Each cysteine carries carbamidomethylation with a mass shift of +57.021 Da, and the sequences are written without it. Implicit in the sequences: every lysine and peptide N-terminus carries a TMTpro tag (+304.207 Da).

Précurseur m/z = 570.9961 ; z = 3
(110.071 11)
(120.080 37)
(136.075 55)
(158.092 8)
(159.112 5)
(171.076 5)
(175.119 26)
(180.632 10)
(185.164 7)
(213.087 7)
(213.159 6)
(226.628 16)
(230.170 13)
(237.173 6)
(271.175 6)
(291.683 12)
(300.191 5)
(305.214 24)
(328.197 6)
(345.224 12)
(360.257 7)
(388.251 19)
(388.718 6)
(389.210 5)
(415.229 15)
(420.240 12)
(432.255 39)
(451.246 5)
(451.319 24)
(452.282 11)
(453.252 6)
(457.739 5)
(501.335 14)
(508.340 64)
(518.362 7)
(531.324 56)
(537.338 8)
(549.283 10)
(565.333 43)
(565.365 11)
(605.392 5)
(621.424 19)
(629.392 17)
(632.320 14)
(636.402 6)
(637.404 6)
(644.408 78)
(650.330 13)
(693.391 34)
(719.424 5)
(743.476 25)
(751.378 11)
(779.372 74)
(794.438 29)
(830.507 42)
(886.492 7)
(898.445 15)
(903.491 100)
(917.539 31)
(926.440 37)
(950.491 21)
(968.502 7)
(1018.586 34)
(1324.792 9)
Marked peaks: 158.092 (y1-NH3) | 175.119 (y1) | 185.164 (internal VL-CO) | 213.159 (internal VL) | 271.175 (y2-NH3) | 300.191 (internal SVL) | 305.214 (cleaved tag) | 328.197 (y3-NH3) | 345.224 (y3) | 415.229 (y4-NH3) | 432.255 (y4) | 501.335 (b2-CH4SO) | 531.324 (y5) | 537.338 (a2) | 565.333 (b2) | 629.392 (b3-CH4SO) | 644.408 (y6) | 693.391 (b3) | 743.476 (y7) | 794.438 (b4) | 830.507 (y8) | 917.539 (y9) | 950.491 (b6-H2O) | 968.502 (b6) | 1018.586 (y10)
Likeliest peptide: M(+15.99)LQTSSVLVSGLR
Estimated probability: 99%
Modified residues: oxidation on M1
Calculated monoisotopic mass: 1709.9670 Da
Cleavages seen: 10 of 12
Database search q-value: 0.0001
Protein: Ubiquitin-like modifier-activating enzyme 1 (Uba1, Q02053)
Location: 69-81
Order not fixed by the main ion series: M1-L2, G11-L12

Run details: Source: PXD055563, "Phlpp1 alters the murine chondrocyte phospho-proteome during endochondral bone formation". Material from Mus musculus was analysed. The enzyme used for digestion was trypsin. Source instrument: Orbitrap Fusion Lumos.